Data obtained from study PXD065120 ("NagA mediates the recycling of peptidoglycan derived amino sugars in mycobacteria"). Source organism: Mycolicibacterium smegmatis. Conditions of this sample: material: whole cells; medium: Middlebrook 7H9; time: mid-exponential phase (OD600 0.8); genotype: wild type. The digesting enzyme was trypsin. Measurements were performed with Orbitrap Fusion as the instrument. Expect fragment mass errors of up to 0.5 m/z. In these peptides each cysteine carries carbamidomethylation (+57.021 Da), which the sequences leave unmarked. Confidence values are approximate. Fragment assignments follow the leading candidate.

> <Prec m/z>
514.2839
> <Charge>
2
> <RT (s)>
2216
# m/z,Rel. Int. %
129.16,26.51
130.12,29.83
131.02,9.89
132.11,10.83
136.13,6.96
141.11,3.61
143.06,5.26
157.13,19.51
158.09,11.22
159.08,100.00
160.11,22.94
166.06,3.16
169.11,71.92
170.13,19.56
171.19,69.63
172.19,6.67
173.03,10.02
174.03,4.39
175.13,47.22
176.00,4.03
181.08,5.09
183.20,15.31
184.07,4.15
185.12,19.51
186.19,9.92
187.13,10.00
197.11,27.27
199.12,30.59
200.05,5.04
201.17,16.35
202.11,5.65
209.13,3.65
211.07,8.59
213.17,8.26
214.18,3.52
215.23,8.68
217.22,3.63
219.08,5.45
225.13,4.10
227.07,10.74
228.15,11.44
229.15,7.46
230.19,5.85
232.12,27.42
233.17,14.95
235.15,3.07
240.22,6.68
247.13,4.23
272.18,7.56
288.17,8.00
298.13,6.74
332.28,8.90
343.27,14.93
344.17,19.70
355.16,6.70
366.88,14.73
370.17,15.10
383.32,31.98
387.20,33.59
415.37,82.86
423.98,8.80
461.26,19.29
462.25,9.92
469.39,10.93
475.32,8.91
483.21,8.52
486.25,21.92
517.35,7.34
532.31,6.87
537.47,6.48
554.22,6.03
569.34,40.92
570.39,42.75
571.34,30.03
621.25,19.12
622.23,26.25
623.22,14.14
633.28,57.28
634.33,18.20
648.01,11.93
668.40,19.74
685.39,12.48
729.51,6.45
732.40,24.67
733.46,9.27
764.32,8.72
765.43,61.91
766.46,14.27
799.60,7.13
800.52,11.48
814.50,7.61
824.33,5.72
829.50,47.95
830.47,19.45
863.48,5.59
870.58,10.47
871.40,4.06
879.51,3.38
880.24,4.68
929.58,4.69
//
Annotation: 157.13 y1-H2O; 171.19 a2; 175.13 y1; 181.08 b2-H2O; 199.12 b2; 272.18 y2-H2O; 366.88 y6^2; 370.17 y3-NH3; 387.20 y3; 415.37 y7^2; 486.25 y4; 633.28 y5; 634.33 y5 M+1; 732.40 y6; 733.46 y6 M+1; 829.50 y7; 830.47 y7 M+1
First choice: VVPVM(ox)VPDR
Assignment confidence: 0.99
Formula: C45H78N12O13S | Explained intensity: 31% | Backbone bonds with an ion: 6 of 8 | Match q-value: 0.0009 | Neutral mass: 1026.553 Da | Order not fixed by the main ion series: P7-D8